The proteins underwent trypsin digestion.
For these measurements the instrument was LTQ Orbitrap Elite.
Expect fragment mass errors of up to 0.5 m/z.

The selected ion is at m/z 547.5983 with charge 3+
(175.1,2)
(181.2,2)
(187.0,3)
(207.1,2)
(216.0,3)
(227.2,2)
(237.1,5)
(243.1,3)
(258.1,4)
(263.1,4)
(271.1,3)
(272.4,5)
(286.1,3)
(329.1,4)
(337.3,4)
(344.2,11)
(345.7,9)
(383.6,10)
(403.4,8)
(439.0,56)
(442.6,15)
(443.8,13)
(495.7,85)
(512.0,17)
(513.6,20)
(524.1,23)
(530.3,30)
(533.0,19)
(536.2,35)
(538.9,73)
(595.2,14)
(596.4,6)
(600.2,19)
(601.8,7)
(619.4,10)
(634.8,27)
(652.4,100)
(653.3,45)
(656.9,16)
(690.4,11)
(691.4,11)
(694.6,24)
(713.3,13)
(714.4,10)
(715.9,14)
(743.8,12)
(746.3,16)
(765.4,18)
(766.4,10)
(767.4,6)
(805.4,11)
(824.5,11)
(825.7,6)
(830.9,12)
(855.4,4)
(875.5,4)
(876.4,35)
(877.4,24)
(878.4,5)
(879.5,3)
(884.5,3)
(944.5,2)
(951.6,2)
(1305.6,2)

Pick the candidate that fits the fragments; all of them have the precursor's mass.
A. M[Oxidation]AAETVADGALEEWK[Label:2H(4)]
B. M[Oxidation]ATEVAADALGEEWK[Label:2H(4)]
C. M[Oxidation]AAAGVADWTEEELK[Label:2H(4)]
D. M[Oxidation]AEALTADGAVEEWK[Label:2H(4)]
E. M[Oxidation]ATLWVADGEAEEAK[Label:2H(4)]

Option B, M[Oxidation]ATEVAADALGEEWK[Label:2H(4)].

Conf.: 99%
Matched peaks: y2 = 337.3; y4 = 595.2; y5 = 652.4; y6 = 765.4; y6++ = 383.6; y8 = 951.6; y9++ = 512.0; b6 = 619.4; b7 = 690.4; b7++ = 345.7; b8 = 805.4; b8++ = 403.4; b9 = 876.4; b9++ = 439.0; b10++ = 495.7; b11++ = 524.1; b5-H2O = 530.3; y4 isotope = 596.4; y5 isotope = 653.3; y6 isotope = 766.4; b9 isotope = 877.4